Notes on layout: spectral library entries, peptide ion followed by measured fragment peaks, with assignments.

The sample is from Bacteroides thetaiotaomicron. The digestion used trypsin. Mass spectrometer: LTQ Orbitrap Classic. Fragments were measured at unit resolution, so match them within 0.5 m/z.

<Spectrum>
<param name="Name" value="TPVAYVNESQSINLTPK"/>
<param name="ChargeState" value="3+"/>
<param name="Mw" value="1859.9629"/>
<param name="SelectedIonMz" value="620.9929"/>
<mz>244.22 329.18 345.28 360.34 361.24 431.34 437.69 442.10 450.79 456.19 458.32 467.48 472.46 474.26 481.20 485.48 488.23 489.32 532.29 536.35 545.26 546.00 549.16 557.36 558.45 559.45 566.24 567.25 569.71 572.44 576.94 579.99 585.35 588.96 593.77 602.38 603.40 607.13 609.39 611.64 612.51 631.36 636.58 645.42 656.45 684.39 685.49 686.47 702.52 715.59 722.49 745.40 750.18 751.16 759.14 772.51 773.59 800.44 801.08 809.63 843.58 874.45 900.46 1158.60</mz>
<intensity>14.7 11.4 35.1 5.9 4.2 5.3 5.0 3.9 5.2 11.8 6.0 4.4 6.7 3.7 9.7 4.6 3.9 5.2 6.3 9.5 5.3 4.3 3.9 13.9 6.4 4.9 11.2 13.3 3.6 13.4 5.8 22.3 7.8 22.7 5.8 15.4 38.7 3.8 67.5 10.3 6.1 5.8 13.1 3.8 5.1 14.0 19.2 4.1 7.0 6.5 3.6 4.2 8.8 12.4 100.0 18.9 11.1 10.4 8.5 78.0 3.6 13.7 7.2 3.6</intensity>
<assignment>"y2" "" "y3" "" "" "" "" "" "y8^2" "" "y4" "" "" "" "b9^2" "" "" "" "b5" "b10-H2O^2" "" "" "" "" "" "" "" "" "" "y5" "" "b11-H2O^2" "" "b11^2" "" "" "a6" "" "" "" "" "b6" "b12-H2O^2" "b12^2" "y12-H2O^2" "" "y6" "y6 isotope" "b13^2" "" "" "b7" "b14-H2O^2" "" "b14^2" "y7" "y7 isotope" "b15-H2O^2" "" "b15^2" "" "b8" "y8" "b11-H2O"</assignment>
</Spectrum>
Confidence in the match: 99%

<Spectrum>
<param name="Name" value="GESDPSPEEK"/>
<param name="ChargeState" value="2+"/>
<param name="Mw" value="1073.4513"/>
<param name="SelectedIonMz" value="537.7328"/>
<mz>159.15 187.18 247.20 256.19 258.23 261.25 274.20 276.28 277.26 292.27 295.10 343.80 371.18 372.27 373.31 389.17 390.31 391.31 423.40 435.86 444.74 462.29 479.68 483.30 484.51 486.29 501.31 502.32 503.50 506.00 509.73 510.65 519.25 520.24 521.41 526.38 528.74 529.44 555.17 573.26 589.41 686.42 687.46 799.31 800.82 801.51 842.57 870.53 888.42 889.44 910.51 928.38</mz>
<intensity>1.6 10.9 1.7 1.4 1.2 4.0 3.2 2.7 1.1 5.3 1.1 8.2 11.2 2.0 1.3 24.6 1.9 7.6 1.3 9.2 5.7 1.0 1.4 2.9 1.3 2.8 4.0 9.7 1.8 1.0 2.4 3.0 21.9 16.7 1.4 2.8 100.0 11.1 1.0 5.8 4.5 77.0 6.7 4.1 1.5 11.7 1.8 1.2 40.1 4.4 1.2 4.9</intensity>
<assignment>"" "b2" "" "" "" "" "b3" "y2" "" "" "" "y6^2" "b4-H2O" "b4-H2O isotope" "" "b4" "b4 isotope" "" "" "y8-H2O^2" "y8^2" "" "" "" "" "b5" "" "y4" "y4 isotope" "" "" "" "" "" "" "" "parent-H2O^2" "" "" "b6" "y5" "y6" "y6 isotope" "b8" "" "y7" "" "" "y8" "y8 isotope" "" "b9"</assignment>
</Spectrum>
Confidence in the match: 99%

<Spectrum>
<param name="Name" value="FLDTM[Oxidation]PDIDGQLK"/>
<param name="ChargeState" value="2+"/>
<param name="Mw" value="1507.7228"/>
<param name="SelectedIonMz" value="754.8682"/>
<mz>376.20 445.42 477.36 509.30 511.17 516.79 543.42 549.81 560.38 567.58 574.15 578.15 580.23 582.21 589.19 595.59 596.44 603.33 604.26 606.35 607.25 616.04 621.40 622.35 624.29 625.37 630.74 649.22 654.27 673.41 679.31 680.30 681.34 689.47 700.17 701.35 710.42 714.14 718.23 723.10 727.24 727.96 736.34 737.25 738.45 742.72 745.96 788.48 789.49 867.51 885.51 886.56 901.59 902.56 903.52 949.37 1032.50 1033.62 1064.51 1098.64 1133.54 1248.56 1249.48 1362.39</mz>
<intensity>2.5 5.1 2.6 1.4 3.5 3.3 1.7 2.9 8.3 1.6 2.1 1.7 1.6 2.0 1.3 1.3 2.8 1.6 1.4 9.4 2.0 6.2 3.2 2.8 38.1 3.9 2.1 2.0 1.5 4.8 2.3 5.6 2.6 1.4 4.5 2.1 1.8 2.6 1.4 7.3 4.0 2.1 16.6 13.3 1.4 2.2 25.8 4.1 2.1 2.8 100.0 10.2 1.8 2.4 1.7 3.8 10.8 1.5 4.3 1.4 7.3 9.4 3.2 3.3</intensity>
<assignment>"b3" "y4" "b4" "" "" "y9^2" "" "" "y5" "" "" "" "" "" "" "" "a5" "" "" "b5-H2O" "" "" "" "" "b5" "b5 isotope" "" "" "" "y6" "" "" "" "" "" "" "" "" "" "" "" "" "" "" "" "" "parent-H2O^2" "y7" "y7 isotope" "y8-H2O" "y8" "y8 isotope" "" "" "" "b8" "y9" "y9 isotope" "b9" "" "y10" "y11" "" ""</assignment>
</Spectrum>
Confidence in the match: 99%

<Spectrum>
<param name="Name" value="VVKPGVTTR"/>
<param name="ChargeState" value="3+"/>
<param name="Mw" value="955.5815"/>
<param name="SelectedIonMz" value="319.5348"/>
<mz>129.07 132.09 171.13 172.20 180.18 186.75 189.17 199.09 200.21 228.23 230.17 259.13 260.15 276.64 277.42 279.49 283.04 288.46 289.37 290.92 292.50 293.66 294.77 296.03 296.90 297.91 298.97 301.15 302.10 303.18 305.38 306.72 307.73 310.01 310.94 312.93 313.74 354.37 371.02 372.27 376.72 377.35 378.44 379.95 382.12 403.40 409.31 413.53 420.59 421.59 429.52 434.31 453.43 489.41 503.22 505.41 580.44 630.47 631.55</mz>
<intensity>3.5 1.1 11.1 1.0 1.9 1.7 3.3 8.4 1.0 2.9 1.3 4.4 1.2 12.9 2.3 1.2 2.1 1.1 1.3 7.2 1.1 1.5 2.1 1.0 1.5 1.9 1.8 16.4 4.7 1.3 1.9 2.1 5.7 12.2 15.0 8.0 7.5 1.8 9.1 2.0 1.4 14.6 1.8 100.0 1.8 1.0 1.7 1.0 3.9 1.1 64.3 1.5 1.1 1.1 1.1 2.1 1.5 10.8 3.1</intensity>
<assignment>"" "" "a2" "" "" "" "y3^2" "b2" "" "" "" "" "" "" "" "" "" "" "" "b6^2" "" "" "" "" "" "" "" "" "" "" "" "" "" "" "" "" "" "" "y7-H2O^2" "" "" "y3" "y3 isotope" "y7^2" "" "" "" "" "" "" "y8^2" "" "" "" "" "" "" "y6" "y6 isotope"</assignment>
</Spectrum>
Confidence in the match: 95%